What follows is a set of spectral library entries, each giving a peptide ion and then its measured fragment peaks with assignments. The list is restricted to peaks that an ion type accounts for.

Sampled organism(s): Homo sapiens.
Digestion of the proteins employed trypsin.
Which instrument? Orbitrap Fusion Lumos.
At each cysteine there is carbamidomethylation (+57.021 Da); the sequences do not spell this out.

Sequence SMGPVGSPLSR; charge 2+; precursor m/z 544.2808
127.086	15	int. GP-CO
155.081	24	int. GP
169.133	13	int. PV-CO
173.128	3	int. LS-CO
175.119	13	y1
183.113	2	int. LS-H2O
191.085	24	a2
197.128	9	int. PV
201.123	3	int. LS
219.079	11	b2
254.151	10	int. GPV
262.148	2	y2
276.101	6	b3
311.171	4	int. GPVG
397.732	2	y8-H2O 2+
406.735	33	y8 2+
426.242	7	y9-H2O 2+
435.246	14	y9 2+
444.224	3	a5
455.265	2	y4-NH3
472.218	3	b5
472.289	29	y4
535.277	3	p-H2O 2+
559.320	17	y5
598.331	5	y6-H2O
616.342	100	y6
697.400	2	y7-H2O
715.409	32	y7
812.463	23	y8
869.484	57	y9
Reliability: 99%

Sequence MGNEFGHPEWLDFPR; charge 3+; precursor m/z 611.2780
159.091	10	immonium W
175.119	20	y1
189.069	9	b2
272.173	10	y2
419.240	43	y3
534.268	18	y4
647.347	8	y5
700.838	11	y11 2+
833.429	16	y6
850.896	27	y14 2+
851.394	32	y14 2+ iso1
1059.526	100	y8
Reliability: 99%

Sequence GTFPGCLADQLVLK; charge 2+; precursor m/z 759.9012
129.101	68	y1-H2O
130.085	24	y1-NH3
147.111	28	y1
260.195	54	y2
288.131	27	b3-H2O
315.109	38	int. PGC
359.266	31	y3
600.403	34	y5
607.325	100	y11 2+
680.859	26	y12 2+
715.432	40	y6
786.469	49	y7
899.554	28	y8
1116.592	49	y10
1213.641	95	y11
Reliability: 99%

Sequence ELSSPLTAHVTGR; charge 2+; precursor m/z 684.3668
147.076	3	int. SS-CO
157.060	4	int. SS-H2O
157.097	2	int. SP-CO
173.128	3	int. LS-CO
175.071	2	int. SS
175.119	4	y1
183.149	10	int. PL-CO
185.091	2	int. SP
201.123	3	int. LS
211.144	5	int. PL
215.139	56	a2
225.123	13	b2-H2O
232.140	5	y2
243.134	19	b2
280.165	2	int. SPL-H2O
294.181	4	int. PLT-H2O
298.176	1	int. SPL
310.148	2	int. TAH
312.155	13	b3-H2O
312.192	4	int. PLT
330.166	5	b3
333.188	15	y3
371.201	7	y7 2+
383.230	2	int. PLTA
399.188	6	b4-H2O
409.220	2	int. TAHV
417.199	2	b4
427.745	5	y8 2+
432.257	14	y4
467.266	6	y9-H2O 2+
476.273	38	y9 2+
496.242	2	b5-H2O
510.781	3	y10-H2O 2+
519.789	15	y10 2+
552.286	2	y5-NH3
554.298	2	y11-H2O 2+
563.305	10	y11 2+
569.316	30	y5
619.356	4	int. PLTAHV
619.847	2	y12 2+
640.353	29	y6
675.358	9	p-H2O 2+
724.374	2	y7-NH3
741.400	49	y7
854.483	18	y8
918.469	2	b9-H2O
933.522	2	y9-H2O
934.511	4	y9-NH3
936.476	3	b9
951.537	100	y9
1020.558	1	y10-H2O
1038.568	23	y10
1107.591	3	y11-H2O
1125.599	49	y11
Reliability: 99%